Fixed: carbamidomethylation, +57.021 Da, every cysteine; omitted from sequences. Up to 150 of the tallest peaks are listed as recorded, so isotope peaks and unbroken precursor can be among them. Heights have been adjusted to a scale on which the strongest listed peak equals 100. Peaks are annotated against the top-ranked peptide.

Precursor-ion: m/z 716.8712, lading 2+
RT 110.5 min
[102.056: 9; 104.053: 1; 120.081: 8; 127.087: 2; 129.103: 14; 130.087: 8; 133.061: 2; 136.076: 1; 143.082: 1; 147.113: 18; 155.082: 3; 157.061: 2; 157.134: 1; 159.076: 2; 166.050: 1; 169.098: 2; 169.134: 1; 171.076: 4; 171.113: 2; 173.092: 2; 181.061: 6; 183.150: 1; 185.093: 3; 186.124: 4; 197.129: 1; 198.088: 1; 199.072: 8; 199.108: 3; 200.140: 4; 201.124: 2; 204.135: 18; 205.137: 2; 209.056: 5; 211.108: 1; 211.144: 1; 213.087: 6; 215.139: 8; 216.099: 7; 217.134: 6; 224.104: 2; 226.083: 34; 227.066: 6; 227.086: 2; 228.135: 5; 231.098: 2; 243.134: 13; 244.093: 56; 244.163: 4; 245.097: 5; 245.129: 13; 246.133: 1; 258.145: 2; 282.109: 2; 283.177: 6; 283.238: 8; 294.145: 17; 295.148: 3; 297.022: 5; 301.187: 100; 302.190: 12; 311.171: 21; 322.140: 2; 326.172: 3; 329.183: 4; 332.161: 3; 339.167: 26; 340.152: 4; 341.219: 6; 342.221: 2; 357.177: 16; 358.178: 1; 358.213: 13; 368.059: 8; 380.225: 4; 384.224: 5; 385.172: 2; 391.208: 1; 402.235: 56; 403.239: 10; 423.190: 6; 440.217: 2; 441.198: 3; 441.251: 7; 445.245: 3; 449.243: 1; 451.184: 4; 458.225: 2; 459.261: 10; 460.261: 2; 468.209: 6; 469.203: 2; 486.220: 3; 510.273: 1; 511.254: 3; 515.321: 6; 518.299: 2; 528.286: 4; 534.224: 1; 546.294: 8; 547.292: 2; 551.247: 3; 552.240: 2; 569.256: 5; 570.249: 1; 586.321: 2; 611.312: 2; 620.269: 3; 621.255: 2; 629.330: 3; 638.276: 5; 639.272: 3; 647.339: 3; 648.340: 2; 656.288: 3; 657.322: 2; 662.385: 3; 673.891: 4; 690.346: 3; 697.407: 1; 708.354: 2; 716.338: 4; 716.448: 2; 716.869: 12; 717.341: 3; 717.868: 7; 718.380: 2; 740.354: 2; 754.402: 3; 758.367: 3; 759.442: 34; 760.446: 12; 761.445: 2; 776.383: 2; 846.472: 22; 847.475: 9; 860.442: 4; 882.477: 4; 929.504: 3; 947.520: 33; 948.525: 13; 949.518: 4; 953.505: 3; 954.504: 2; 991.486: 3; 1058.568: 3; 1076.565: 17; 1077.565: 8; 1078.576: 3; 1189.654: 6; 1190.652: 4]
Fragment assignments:
102.056,a1
120.081,imm(F)
127.087,int PG-CO
129.103,y1-H2O
130.087,y1-NH3
147.113,y1
155.082,int PG
171.113,int TP-CO
185.093,int SP
186.124,y2-H2O
197.129,int IT-H2O
199.108,int TP
200.140,int NL-CO
204.135,y2
205.137,y2 13C
213.087,int ET-H2O
215.139,int IT
216.099,a2
217.134,int PF-CO
226.083,b2-H2O
227.066,b2-NH3
227.086,b2-H2O 13C
228.135,int NL
231.098,int ET
243.134,int LE
244.093,b2
245.097,b2 13C
245.129,int PF
246.133,int PF 13C
283.177,y3-H2O
301.187,y3
302.190,y3 13C
329.183,a3
332.161,int SPF
339.167,b3-H2O
340.152,b3-NH3
357.177,b3
358.178,b3 13C
358.213,int PFI
380.225,y7++
384.224,y4-H2O
402.235,y4
403.239,y4 13C
445.245,int SPFI
458.225,a4
459.261,int PFIT
460.261,int PFIT 13C
468.209,b4-H2O
486.220,b4
515.321,y5
569.256,b5-H2O
586.321,y11-H2O++
656.288,b6-H2O
662.385,y6
708.354,p-NH3++
716.869,p++
759.442,y7
760.446,y7 13C
761.445,y7 13C2
846.472,y8
847.475,y8 13C
929.504,y9-H2O
947.520,y9
948.525,y9 13C
1076.565,y10
1077.565,y10 13C
1078.576,y10 13C2
1189.654,y11
1190.652,y11 13C
Ranking:
  ENLETSPFITPGK, 99%
Formula: C64H101N15O22
Calculated mass: 1431.7246 Da
From protein: Rho GTPase-activating protein 35 (ARHGAP35, Q9NRY4)
Position in protein: 438-450
Order not fixed by the main ion series: E1-N2

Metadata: Source organism: Homo sapiens. Experimental condition: method: Q Exactive, LC-MS/MS. Protease for the digest: trypsin. Fragment ions were generated by HCD.